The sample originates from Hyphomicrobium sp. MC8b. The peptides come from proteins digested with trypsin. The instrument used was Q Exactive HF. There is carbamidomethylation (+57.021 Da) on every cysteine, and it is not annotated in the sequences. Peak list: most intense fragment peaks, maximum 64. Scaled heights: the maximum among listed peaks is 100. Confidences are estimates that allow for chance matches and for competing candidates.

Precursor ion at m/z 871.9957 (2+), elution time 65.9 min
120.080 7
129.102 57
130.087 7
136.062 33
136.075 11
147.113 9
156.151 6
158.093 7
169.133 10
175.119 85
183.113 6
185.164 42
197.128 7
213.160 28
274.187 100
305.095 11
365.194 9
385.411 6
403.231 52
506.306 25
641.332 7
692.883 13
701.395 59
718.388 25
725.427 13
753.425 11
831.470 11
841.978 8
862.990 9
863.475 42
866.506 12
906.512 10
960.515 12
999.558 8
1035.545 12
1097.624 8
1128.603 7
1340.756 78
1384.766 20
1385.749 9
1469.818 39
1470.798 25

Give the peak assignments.
175.119 y1, 274.187 y2, 403.231 y3, 906.512 y7, 1035.545 y8, 701.395 y11^2+, 213.160 b2, 1340.756 b11, 158.093 y1-17, 1384.766 y11-17, 692.883 y11-17^2+, 185.164 a2, 862.990 parent-18^2+, 863.475 parent-17^2+, 120.080 imm F

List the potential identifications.
LVEPLRELFKDEVR
Assignment confidence: 99%

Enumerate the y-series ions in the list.
y1, y2, y3, y7, y8 and y11.